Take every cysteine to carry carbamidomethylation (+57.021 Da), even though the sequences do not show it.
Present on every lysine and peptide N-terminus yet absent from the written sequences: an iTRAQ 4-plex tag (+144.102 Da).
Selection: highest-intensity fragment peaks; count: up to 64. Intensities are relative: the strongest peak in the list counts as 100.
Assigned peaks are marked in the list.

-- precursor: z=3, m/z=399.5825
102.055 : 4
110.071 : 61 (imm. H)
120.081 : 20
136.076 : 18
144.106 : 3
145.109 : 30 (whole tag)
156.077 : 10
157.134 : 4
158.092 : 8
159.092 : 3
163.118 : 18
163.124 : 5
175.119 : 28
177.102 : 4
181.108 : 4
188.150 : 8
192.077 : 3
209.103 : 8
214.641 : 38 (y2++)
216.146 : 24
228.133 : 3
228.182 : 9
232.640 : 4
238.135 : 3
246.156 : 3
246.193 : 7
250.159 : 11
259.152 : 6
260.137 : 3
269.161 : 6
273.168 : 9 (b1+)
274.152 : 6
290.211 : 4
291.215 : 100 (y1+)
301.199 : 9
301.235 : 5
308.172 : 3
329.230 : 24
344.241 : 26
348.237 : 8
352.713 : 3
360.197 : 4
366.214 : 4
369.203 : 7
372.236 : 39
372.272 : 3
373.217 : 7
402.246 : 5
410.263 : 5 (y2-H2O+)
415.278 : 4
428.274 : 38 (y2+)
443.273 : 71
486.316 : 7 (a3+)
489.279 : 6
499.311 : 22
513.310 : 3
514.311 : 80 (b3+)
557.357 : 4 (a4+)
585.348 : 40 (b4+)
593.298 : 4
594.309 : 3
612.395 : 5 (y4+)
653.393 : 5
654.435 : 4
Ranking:
1) QIQAALHK: 0.45
2) QLQAALHK: 0.45
Observed mass: 1195.726 Da

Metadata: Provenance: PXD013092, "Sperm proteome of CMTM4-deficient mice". The sample comes from Mus musculus. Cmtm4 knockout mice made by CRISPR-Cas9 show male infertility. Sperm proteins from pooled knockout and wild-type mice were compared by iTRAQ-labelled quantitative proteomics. Sample details: material: sperm; itraq mix: Cmtm4 knockout and wild type. Cleavage enzyme: trypsin. The instrument used was Q Exactive.